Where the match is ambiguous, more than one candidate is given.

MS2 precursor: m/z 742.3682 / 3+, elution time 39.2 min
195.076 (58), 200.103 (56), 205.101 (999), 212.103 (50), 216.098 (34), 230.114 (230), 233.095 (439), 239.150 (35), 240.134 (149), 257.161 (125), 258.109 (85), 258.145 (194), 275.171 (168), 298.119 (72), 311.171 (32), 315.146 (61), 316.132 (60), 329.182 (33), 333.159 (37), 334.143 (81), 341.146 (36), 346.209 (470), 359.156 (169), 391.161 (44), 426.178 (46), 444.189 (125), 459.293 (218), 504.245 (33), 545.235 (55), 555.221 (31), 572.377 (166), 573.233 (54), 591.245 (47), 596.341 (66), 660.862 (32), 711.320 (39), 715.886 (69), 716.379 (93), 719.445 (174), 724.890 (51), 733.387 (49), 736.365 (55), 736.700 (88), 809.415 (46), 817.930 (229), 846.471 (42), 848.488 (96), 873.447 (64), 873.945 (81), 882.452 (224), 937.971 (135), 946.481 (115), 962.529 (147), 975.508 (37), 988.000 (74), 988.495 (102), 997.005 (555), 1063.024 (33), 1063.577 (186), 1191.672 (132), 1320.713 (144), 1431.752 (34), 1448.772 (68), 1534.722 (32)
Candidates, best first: {"TMTQEWQEKTNEFLIAQK": 0.99}
Calculated mass: 2224.0834 Da; Precursor error: -0.3 ppm; Intensity explained: 91%; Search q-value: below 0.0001; Protein match: Cytochrome c oxidase polypeptide V (CTHT_0001220, G0RZ05); Residues: 124-141
Matched peaks: 275.171 -> y2; 346.209 -> y3; 459.293 -> y4; 572.377 -> y5; 719.445 -> y6; 848.488 -> y7; 962.529 -> y8; 1063.577 -> y9; 1191.672 -> y10; 596.341 -> y10(2+); 1320.713 -> y11; 660.862 -> y11(2+); 1448.772 -> y12; 724.890 -> y12(2+); 817.930 -> y13(2+); 882.452 -> y14(2+); 946.481 -> y15(2+); 997.005 -> y16(2+); 233.095 -> b2; 334.143 -> b3; 591.245 -> b5; 257.161 -> y2-18; 258.145 -> y2-17; 329.182 -> y3-17; 1431.752 -> y12-17; 715.886 -> y12-18(2+); 716.379 -> y12-17(2+); 809.415 -> y13-17(2+); 873.447 -> y14-18(2+); 873.945 -> y14-17(2+); 937.971 -> y15-17(2+); 988.000 -> y16-18(2+); 988.495 -> y16-17(2+); 316.132 -> b3-18; 444.189 -> b4-18; 573.233 -> b5-18; 205.101 -> a2; 736.365 -> precursor-18(3+); 736.700 -> precursor-17(3+); 200.103 -> internal-AQ; 212.103 -> internal-TQ-18; 216.098 -> internal-TN; 230.114 -> internal-TQ; 258.109 -> internal-QE; 315.146 -> internal-WQ; 341.146 -> internal-TQE-18; 359.156 -> internal-TQE; 391.161 -> internal-NEF; 504.245 -> internal-NEFL; 545.235 -> internal-TQEW

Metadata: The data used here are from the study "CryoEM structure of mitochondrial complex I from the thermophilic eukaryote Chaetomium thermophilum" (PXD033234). Sample organism: Thermochaetoides thermophila. Mitochondrial complex I was purified from the thermophilic fungus Chaetomium thermophilum for a cryo-EM structure study. A single proteomic run checks the protein composition of the purified complex. Recorded for this sample: material: purified mitochondrial complex I. Cleavage enzyme: trypsin. The fragmentation method was HCD, and the measurements were made on Orbitrap Fusion Lumos.